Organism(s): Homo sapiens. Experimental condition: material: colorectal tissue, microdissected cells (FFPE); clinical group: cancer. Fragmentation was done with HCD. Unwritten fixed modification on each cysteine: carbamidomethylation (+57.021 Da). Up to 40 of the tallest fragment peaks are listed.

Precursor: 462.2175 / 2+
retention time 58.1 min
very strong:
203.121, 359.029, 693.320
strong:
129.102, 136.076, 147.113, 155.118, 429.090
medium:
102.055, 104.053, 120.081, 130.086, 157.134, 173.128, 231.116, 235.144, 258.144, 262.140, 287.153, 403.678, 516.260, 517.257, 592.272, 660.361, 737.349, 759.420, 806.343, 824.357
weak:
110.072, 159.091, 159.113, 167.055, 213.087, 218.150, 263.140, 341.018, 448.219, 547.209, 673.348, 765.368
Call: VMTGSWDK, 0.99
Chemical formula: C40H62N10O13S
Error: -1.5 ppm
Share of listed intensity explained: 45%
Bonds covered: 6 of 7
Source protein: mRNA export factor RAE1 (RAE1, P78406)
Position in protein: 144-151
Organism: Homo sapiens
Peak annotations:
104.053  imm M
129.102  y1-H2O
130.086  y1-NH3
147.113  y1
159.091  imm W
203.121  a2
231.116  b2
262.140  y2
403.678  y7-H2O++
448.219  y3
592.272  y5
693.320  y6
806.343  y7-H2O
824.357  y7